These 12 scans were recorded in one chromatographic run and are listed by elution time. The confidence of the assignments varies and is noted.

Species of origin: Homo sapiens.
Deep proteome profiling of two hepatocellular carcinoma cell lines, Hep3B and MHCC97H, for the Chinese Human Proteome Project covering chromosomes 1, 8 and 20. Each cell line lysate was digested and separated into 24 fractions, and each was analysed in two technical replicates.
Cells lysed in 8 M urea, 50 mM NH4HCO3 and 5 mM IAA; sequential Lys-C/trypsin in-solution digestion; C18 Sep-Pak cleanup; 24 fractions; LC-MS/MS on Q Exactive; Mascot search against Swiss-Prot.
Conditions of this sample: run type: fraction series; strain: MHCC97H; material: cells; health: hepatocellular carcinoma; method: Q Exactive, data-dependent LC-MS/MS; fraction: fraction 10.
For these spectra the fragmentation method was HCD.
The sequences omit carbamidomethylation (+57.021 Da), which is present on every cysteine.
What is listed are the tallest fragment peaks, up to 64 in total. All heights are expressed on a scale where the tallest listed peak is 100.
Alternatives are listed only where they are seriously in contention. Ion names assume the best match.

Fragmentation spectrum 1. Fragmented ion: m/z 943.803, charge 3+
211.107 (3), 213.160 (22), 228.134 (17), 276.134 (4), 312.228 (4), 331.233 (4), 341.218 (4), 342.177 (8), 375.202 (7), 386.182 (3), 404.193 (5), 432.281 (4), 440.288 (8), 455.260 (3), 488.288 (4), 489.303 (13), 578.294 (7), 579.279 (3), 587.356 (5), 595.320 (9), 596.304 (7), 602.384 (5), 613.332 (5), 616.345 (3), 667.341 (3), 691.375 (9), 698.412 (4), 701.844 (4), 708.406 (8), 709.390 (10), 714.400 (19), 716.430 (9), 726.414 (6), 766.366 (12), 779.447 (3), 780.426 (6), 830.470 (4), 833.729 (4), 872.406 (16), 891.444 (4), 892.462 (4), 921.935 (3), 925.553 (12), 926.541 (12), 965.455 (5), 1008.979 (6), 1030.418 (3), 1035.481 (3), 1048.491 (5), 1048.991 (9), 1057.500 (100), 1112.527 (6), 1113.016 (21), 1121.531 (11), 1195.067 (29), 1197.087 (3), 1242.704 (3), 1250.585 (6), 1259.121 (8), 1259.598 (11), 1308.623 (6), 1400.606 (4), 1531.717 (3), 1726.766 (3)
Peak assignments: 213.160 -> b_2, 228.134 -> internal VQ, 276.134 -> internal QF, 312.228 -> b_3, 341.218 -> internal IVQ, 375.202 -> internal VQF, 404.193 -> internal QFQ, 440.288 -> b_4, 488.288 -> internal IVQF, 587.356 -> b_5, 701.844 -> y_12^2+, 714.400 -> y_6, 766.366 -> y_13^2+, 872.406 -> y_15^2+, 921.935 -> y_16^2+, 965.455 -> y_17^2+, 1008.979 -> y_18^2+, 1048.491 -> y_19-18^2+, 1048.991 -> y_19-17^2+, 1057.500 -> y_19^2+, 1112.527 -> y_20-18^2+, 1113.016 -> y_20-17^2+, 1121.531 -> y_20^2+, 1195.067 -> y_21^2+, 1250.585 -> y_22-17^2+, 1308.623 -> y_23^2+, 1531.717 -> y_13, 1726.766 -> y_15-17
Best match: VIVQFQPSSVPDEWGTTQDGQTRPR picked at isotope +1
Match probability: 90%

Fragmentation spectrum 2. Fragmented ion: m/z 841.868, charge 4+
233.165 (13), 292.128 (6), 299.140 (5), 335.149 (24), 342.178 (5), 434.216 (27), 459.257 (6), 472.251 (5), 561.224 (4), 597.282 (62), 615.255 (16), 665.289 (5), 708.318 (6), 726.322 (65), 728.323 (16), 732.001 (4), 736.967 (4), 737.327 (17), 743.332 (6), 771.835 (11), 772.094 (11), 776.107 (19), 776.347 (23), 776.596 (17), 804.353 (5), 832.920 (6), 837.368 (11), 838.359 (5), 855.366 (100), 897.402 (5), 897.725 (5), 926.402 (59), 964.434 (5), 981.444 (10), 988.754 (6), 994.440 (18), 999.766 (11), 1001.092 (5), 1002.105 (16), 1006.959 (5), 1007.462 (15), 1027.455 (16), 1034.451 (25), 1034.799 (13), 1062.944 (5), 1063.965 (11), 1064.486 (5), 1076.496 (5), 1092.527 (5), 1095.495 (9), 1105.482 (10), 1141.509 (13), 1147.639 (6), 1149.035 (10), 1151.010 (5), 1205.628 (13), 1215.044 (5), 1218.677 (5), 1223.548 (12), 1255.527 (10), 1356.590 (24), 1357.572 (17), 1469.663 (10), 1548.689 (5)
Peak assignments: 299.140 -> y_4^2+, 335.149 -> y_2, 434.216 -> y_3, 597.282 -> y_4, 708.318 -> y_5-18, 726.322 -> y_5, 837.368 -> b_23^3+, 855.366 -> y_6, 926.402 -> y_7, 1027.455 -> y_8, 1141.509 -> y_9, 1151.010 -> y_19^2+, 1255.527 -> y_10, 1356.590 -> y_11, 1469.663 -> y_12
Best match: RVGQSMNM[Oxidation]GSDFDVFAHITNNTAEEYVCR
Match probability: 50%
Not ruled out: RVGQSM[Oxidation]NMGSDFDVFAHITNNTAEEYVCR, 35%

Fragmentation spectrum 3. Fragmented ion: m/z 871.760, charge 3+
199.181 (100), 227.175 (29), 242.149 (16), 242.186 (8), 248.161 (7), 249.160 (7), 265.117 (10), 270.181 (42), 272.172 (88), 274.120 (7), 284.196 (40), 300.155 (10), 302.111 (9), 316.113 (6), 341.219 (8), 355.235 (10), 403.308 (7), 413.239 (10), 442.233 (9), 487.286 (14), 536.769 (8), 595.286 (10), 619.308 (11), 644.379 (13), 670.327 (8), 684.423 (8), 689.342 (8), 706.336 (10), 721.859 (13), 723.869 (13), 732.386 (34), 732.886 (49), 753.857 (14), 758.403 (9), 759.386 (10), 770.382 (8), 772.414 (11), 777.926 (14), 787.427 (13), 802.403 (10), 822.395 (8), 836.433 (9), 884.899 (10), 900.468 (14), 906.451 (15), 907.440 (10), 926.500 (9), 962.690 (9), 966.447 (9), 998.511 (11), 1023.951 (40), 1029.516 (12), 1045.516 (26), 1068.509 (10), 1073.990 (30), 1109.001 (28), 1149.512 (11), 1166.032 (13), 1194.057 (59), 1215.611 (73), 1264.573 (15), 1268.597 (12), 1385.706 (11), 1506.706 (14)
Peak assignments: 199.181 -> a_2, 227.175 -> b_2, 242.149 -> internal GLA, 284.196 -> b_3, 341.219 -> internal GLAV, 355.235 -> internal IGLA, 619.308 -> y_5, 706.336 -> y_6, 723.869 -> b_14-18^2+, 732.886 -> b_14^2+, 753.857 -> y_14^2+, 802.403 -> y_7-17, 884.899 -> y_16^2+, 906.451 -> y_8, 966.447 -> y_17^2+, 1023.951 -> y_18^2+, 1109.001 -> y_20^2+, 1194.057 -> y_22^2+, 1264.573 -> y_11, 1506.706 -> y_14
Best match: LIGLAVDYFDGGKDQN[Deamidated]SLSSEQQK
Match probability: 70%
Not ruled out: LIGLAVDYFDGGKDQ[Deamidated]NSLSSEQQK, 30%

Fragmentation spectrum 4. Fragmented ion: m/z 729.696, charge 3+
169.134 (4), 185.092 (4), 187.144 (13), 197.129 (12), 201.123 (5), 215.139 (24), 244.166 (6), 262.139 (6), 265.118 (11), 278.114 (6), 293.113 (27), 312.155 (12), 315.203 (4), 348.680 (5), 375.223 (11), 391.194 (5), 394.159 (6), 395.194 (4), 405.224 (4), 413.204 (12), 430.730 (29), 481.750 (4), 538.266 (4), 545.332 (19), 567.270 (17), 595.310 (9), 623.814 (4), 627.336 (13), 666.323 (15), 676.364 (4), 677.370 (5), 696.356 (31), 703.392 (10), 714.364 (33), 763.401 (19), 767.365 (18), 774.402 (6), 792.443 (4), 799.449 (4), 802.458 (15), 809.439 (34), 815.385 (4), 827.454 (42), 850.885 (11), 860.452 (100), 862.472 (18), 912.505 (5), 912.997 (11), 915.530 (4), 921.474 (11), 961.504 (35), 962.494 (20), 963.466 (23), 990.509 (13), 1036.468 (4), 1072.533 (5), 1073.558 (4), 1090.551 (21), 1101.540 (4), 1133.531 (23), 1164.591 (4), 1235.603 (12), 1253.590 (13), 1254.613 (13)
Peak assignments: 262.139 -> y_2, 375.223 -> y_3, 394.159 -> internal YET, 430.730 -> y_8^2+, 545.332 -> y_5, 676.364 -> y_6, 763.401 -> y_7, 860.452 -> y_8, 961.504 -> y_9, 990.509 -> y_18-17^2+, 1072.533 -> y_10-18, 1090.551 -> y_10, 1235.603 -> y_11-18, 1253.590 -> y_11
Best match: [Carbamyl]-M[Oxidation]TLDTLSIYETPSMGLLDK
Match probability: 90%

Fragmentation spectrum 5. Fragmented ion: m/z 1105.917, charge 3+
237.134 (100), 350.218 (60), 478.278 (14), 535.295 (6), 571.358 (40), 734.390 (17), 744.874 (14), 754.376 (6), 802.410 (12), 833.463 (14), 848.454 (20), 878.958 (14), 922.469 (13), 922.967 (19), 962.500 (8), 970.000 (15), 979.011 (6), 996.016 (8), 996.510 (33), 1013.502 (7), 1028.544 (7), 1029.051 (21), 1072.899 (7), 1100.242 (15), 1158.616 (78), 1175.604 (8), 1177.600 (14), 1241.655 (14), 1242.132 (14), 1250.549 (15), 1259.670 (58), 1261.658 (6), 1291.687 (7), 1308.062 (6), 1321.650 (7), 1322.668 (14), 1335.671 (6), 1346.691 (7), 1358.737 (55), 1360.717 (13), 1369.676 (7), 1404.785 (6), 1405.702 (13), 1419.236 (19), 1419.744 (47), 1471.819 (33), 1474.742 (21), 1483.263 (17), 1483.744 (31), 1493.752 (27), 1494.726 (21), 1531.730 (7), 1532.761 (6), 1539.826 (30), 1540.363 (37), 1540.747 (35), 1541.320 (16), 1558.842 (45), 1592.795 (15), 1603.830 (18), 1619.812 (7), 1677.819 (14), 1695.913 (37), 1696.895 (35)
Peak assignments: 237.134 -> b_2, 350.218 -> b_3, 478.278 -> b_4, 535.295 -> b_5, 571.358 -> y_5, 734.390 -> b_7, 744.874 -> b_14-18^2+, 833.463 -> b_8, 848.454 -> y_15^2+, 878.958 -> b_16^2+, 922.469 -> b_17^2+, 922.967 -> b_17^2+ iso1, 962.500 -> b_9, 970.000 -> b_18-18^2+, 979.011 -> b_18^2+, 1028.544 -> b_19^2+, 1029.051 -> b_19^2+ iso1, 1158.616 -> y_10, 1177.600 -> b_11, 1241.655 -> y_22^2+, 1259.670 -> y_11, 1346.691 -> y_24-17^2+, 1358.737 -> y_12, 1405.702 -> b_13, 1419.236 -> y_26^2+, 1419.744 -> y_26^2+ iso1, 1471.819 -> y_13, 1474.742 -> y_27-17^2+, 1483.263 -> y_27^2+, 1539.826 -> y_28^2+, 1558.842 -> y_14, 1619.812 -> b_15, 1695.913 -> y_15
Best match: VHIQGAQVESQEVTIHSIVTPEFVDLSVPR picked at isotope +1
Match probability: 90%

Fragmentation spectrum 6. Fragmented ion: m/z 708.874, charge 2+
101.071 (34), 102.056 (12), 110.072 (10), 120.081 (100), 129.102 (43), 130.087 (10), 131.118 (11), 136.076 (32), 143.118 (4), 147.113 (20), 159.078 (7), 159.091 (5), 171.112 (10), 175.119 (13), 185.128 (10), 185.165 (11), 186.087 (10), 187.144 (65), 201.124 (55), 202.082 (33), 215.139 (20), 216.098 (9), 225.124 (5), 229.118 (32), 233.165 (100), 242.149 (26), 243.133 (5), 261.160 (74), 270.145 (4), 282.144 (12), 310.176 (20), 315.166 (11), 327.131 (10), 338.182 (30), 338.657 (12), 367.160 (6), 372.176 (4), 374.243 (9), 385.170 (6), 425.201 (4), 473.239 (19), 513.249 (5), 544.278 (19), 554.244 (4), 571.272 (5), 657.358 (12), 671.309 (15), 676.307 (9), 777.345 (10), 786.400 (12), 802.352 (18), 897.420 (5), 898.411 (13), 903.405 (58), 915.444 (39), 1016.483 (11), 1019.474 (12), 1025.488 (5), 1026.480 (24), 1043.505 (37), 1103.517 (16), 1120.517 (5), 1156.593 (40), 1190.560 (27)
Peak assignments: 101.071 -> imm Q, 102.056 -> imm E, 120.081 -> imm F, 129.102 -> y_1-18, 130.087 -> y_1-17, 136.076 -> imm Y, 147.113 -> y_1, 185.128 -> internal LA, 215.139 -> internal EL-28, 225.124 -> internal EL-18, 233.165 -> a_2, 242.149 -> internal LQ, 243.133 -> internal EL, 261.160 -> b_2, 310.176 -> y_2, 327.131 -> internal YY, 372.176 -> internal EEL, 374.243 -> b_3, 473.239 -> y_3, 513.249 -> y_8-18^2+, 544.278 -> y_4, 657.358 -> y_5, 786.400 -> y_6, 898.411 -> y_7-17, 915.444 -> y_7, 1025.488 -> y_8-18, 1026.480 -> y_8-17, 1043.505 -> y_8, 1156.593 -> y_9
Best match: FLLQEELAYYK
Match probability: 99%

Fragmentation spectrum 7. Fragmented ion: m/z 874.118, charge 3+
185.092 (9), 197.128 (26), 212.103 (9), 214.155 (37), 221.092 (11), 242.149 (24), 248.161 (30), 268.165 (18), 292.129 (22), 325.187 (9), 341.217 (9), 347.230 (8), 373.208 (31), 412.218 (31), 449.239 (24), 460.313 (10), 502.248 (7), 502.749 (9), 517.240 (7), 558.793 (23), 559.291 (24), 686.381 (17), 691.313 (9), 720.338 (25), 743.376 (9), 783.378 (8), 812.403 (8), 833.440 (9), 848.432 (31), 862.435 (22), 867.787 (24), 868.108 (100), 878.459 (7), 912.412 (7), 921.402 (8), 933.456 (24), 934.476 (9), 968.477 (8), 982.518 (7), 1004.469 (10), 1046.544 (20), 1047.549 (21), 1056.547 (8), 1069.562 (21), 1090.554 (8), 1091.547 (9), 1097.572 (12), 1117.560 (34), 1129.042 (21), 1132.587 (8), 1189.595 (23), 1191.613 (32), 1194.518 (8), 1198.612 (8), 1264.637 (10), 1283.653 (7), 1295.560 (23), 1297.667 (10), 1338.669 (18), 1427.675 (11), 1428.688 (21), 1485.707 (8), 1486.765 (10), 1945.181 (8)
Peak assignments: 214.155 -> a_2, 242.149 -> b_2, 248.161 -> y_2, 341.217 -> internal INL, 347.230 -> y_3, 502.248 -> b_9-18^2+, 502.749 -> b_9-17^2+, 558.793 -> b_10-18^2+, 559.291 -> b_10-17^2+, 720.338 -> y_6, 743.376 -> y_12^2+, 848.432 -> y_7, 867.787 -> p-18^3+, 868.108 -> p-17^3+, 1004.469 -> b_9-17, 1090.554 -> y_9, 1117.560 -> b_10-17, 1189.595 -> y_20^2+, 1191.613 -> y_10, 1264.637 -> b_11-17, 1338.669 -> y_11
Best match: QIDSVNHINLFFTELKEEDVTK picked at isotope +1
Match probability: 90%

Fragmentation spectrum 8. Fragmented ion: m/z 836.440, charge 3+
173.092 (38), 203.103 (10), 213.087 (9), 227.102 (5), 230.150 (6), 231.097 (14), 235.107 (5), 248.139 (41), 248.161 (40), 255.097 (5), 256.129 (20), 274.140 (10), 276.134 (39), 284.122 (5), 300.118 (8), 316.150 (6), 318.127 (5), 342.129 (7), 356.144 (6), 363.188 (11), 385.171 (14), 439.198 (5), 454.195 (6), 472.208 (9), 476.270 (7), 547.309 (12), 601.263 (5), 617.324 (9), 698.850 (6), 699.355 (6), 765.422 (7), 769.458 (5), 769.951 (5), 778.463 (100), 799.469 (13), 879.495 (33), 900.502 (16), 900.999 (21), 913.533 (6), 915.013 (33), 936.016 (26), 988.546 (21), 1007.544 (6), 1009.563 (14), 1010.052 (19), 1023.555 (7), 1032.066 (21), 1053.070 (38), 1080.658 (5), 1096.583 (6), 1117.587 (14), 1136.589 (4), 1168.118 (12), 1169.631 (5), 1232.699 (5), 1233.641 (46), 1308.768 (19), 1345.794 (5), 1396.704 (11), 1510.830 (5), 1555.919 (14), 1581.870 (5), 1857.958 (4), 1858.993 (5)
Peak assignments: 173.092 -> y_3-18^2+, 203.103 -> internal TE-28, 213.087 -> internal DP, 230.150 -> y_2-18, 231.097 -> internal TE, 235.107 -> internal SF, 248.161 -> y_2, 300.118 -> internal SDP, 316.150 -> b_3, 318.127 -> internal TES, 363.188 -> y_3, 476.270 -> y_4, 547.309 -> y_5, 769.458 -> y_14-18^2+, 769.951 -> y_14-17^2+, 778.463 -> y_14^2+, 879.495 -> y_16^2+, 913.533 -> y_9, 915.013 -> y_17^2+, 988.546 -> y_18^2+, 1023.555 -> y_19-17^2+, 1032.066 -> y_19^2+, 1096.583 -> y_20^2+, 1232.699 -> y_11, 1345.794 -> y_12, 1555.919 -> y_14
Best match: [Acetyl]-TATESFASDPILYRPVAVALDTK
Match probability: 99%

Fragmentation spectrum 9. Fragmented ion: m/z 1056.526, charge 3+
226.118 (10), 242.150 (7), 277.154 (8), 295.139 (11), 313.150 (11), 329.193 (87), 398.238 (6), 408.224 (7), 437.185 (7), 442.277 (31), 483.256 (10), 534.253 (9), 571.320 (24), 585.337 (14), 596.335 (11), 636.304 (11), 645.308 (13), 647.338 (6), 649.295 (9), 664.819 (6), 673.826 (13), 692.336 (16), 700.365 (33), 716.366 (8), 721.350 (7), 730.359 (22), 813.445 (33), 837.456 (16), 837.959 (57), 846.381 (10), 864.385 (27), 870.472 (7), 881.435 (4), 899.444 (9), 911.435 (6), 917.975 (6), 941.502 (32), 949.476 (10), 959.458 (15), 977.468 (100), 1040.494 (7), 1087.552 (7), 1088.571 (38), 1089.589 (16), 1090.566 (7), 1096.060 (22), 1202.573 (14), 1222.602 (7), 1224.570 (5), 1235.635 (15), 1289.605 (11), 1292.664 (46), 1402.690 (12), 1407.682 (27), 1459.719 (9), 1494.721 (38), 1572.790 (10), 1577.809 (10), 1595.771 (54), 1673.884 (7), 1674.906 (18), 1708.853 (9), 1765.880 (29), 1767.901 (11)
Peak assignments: 226.118 -> internal PGA, 242.150 -> internal QI, 277.154 -> y_5-18^2+, 313.150 -> internal PGAS, 329.193 -> y_3, 442.277 -> y_4, 483.256 -> internal PGASLG, 571.320 -> y_5, 636.304 -> b_13-18^2+, 645.308 -> b_13^2+, 649.295 -> b_6, 692.336 -> internal PHESQI, 700.365 -> y_6, 721.350 -> b_15-18^2+, 730.359 -> b_15^2+, 813.445 -> y_7, 846.381 -> b_8-18, 864.385 -> b_8, 941.502 -> y_8, 949.476 -> a_9, 959.458 -> b_9-18, 977.468 -> b_9, 1040.494 -> b_21^2+, 1087.552 -> y_21-17^2+, 1088.571 -> y_9, 1096.060 -> y_21^2+, 1202.573 -> b_12, 1235.635 -> y_10, 1289.605 -> b_13, 1292.664 -> y_11, 1402.690 -> b_14, 1407.682 -> y_12, 1459.719 -> b_15, 1494.721 -> y_13, 1572.790 -> b_16, 1595.771 -> y_14, 1708.853 -> y_15, 1765.880 -> y_16
Best match: PSTPHESQIPGASLGITSDGFFQLEELPGR
Match probability: 99%

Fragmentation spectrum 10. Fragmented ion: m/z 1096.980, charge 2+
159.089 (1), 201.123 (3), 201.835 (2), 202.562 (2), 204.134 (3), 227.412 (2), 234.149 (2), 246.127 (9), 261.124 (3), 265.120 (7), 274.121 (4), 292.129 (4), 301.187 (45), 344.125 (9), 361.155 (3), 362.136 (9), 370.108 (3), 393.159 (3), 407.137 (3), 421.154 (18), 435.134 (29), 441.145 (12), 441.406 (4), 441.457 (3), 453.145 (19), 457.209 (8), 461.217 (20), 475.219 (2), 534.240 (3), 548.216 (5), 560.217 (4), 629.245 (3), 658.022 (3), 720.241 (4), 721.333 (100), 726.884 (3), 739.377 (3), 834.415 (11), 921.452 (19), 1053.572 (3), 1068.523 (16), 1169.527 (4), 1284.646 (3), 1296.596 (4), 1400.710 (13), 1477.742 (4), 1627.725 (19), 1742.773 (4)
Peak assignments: 201.123 -> internal IS, 204.134 -> y_2, 246.127 -> internal CI-28, 261.124 -> internal PY, 274.121 -> internal CI, 301.187 -> y_3, 361.155 -> internal CIS, 421.154 -> internal PYC, 461.217 -> y_4, 534.240 -> internal LPYC, 721.333 -> y_6, 834.415 -> y_7, 921.452 -> y_8, 1068.523 -> y_9
Best match: [Acetyl]-EYCISSDDLFSLPYCPGK
Match probability: 90%

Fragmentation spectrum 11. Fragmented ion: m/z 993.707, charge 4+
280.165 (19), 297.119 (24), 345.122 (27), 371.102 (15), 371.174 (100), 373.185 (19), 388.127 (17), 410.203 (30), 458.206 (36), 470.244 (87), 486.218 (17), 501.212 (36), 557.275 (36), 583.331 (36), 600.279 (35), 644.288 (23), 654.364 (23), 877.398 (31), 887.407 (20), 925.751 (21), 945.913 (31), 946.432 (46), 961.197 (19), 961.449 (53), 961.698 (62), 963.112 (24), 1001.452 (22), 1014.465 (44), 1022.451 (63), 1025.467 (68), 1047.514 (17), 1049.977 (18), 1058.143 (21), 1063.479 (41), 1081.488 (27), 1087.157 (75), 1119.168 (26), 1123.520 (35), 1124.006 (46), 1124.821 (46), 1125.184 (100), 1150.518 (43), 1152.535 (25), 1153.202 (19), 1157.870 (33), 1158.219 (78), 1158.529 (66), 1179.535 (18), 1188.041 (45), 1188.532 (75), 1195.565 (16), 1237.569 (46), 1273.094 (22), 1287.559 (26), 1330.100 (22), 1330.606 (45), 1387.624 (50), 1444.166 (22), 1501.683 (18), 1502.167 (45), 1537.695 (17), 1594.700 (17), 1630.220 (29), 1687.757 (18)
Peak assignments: 371.174 -> internal PCI, 388.127 -> b_3, 470.244 -> internal PCIV, 501.212 -> b_4, 583.331 -> internal PCIVL, 600.279 -> b_5, 644.288 -> y_11^2+, 654.364 -> internal PCIVLA, 877.398 -> y_15^2+, 945.913 -> y_16^2+, 961.197 -> y_34^4+, 961.449 -> y_34^4+ iso1, 961.698 -> y_34^4+ iso2, 963.112 -> y_25^3+, 1001.452 -> y_26^3+, 1014.465 -> y_17^2+, 1022.451 -> y_9, 1049.977 -> y_18^2+, 1063.479 -> y_28^3+, 1087.157 -> y_29^3+, 1123.520 -> y_19^2+, 1150.518 -> y_10, 1157.870 -> y_31^3+, 1179.535 -> b_22-17^2+, 1188.041 -> b_22^2+, 1188.532 -> b_22^2+ iso1, 1195.565 -> y_32^3+, 1237.569 -> y_21^2+, 1273.094 -> y_22^2+, 1287.559 -> y_11, 1330.100 -> y_23^2+, 1330.606 -> y_23^2+ iso1, 1387.624 -> y_24^2+, 1444.166 -> y_25^2+, 1501.683 -> y_26^2+, 1594.700 -> y_28^2+, 1630.220 -> y_29^2+
Best match: [Carbamyl]-SPCIVLADADLDNAVEFAHHGVFYHQGQCCIAASR
Match probability: 99%

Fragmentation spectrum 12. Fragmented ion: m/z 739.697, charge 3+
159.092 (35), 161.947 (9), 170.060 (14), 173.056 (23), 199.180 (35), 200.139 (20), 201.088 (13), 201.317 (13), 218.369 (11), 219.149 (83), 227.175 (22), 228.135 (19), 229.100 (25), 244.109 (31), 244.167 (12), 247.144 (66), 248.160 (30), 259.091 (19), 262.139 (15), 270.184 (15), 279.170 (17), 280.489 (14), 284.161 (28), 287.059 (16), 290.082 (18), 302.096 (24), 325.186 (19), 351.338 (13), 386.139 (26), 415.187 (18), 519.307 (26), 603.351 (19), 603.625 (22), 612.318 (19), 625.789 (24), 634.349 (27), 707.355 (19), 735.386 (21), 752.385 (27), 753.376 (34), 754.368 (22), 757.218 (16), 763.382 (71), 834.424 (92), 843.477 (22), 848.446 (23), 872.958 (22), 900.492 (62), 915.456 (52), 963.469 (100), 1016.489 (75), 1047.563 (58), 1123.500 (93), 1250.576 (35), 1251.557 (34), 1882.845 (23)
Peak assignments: 219.149 -> a_2, 247.144 -> b_2, 248.160 -> y_2, 519.307 -> y_5, 634.349 -> y_6, 753.376 -> b_6, 763.382 -> y_7, 834.424 -> y_8, 848.446 -> b_7-18, 963.469 -> y_9, 1123.500 -> y_10
Best match: VFYTELLNLCEAEDSALTK picked at isotope +1
Match probability: 85%
Not ruled out: something else, 15%